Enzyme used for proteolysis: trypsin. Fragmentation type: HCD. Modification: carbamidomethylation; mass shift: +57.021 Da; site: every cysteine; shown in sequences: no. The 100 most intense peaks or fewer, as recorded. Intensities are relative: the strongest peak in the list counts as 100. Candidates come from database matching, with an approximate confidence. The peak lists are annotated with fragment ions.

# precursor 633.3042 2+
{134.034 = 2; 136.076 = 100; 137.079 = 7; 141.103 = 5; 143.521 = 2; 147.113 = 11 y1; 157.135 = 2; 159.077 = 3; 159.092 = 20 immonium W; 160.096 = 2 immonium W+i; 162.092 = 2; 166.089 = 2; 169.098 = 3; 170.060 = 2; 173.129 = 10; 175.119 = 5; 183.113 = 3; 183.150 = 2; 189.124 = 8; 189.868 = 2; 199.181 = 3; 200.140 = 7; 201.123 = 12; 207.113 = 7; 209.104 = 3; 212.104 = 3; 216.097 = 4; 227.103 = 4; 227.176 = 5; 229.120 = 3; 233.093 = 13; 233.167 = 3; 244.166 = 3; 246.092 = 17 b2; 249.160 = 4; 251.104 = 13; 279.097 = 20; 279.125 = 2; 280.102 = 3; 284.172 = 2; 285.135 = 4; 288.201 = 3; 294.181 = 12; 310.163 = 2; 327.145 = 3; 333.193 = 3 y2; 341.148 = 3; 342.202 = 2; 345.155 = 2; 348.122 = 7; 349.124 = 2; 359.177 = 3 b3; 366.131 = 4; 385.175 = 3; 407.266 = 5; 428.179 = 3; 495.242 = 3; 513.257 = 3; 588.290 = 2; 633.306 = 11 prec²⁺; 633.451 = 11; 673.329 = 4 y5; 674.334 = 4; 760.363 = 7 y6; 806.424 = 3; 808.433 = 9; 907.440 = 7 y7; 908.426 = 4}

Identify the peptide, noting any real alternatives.
- MNIFSPNEWK (very high, 99%)

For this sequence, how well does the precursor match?
Taking 633.3028 as the calculated m/z, the error equals +2.2 ppm.

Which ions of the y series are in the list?
y1, y2, y5, y6 and y7.

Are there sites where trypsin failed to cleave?
No.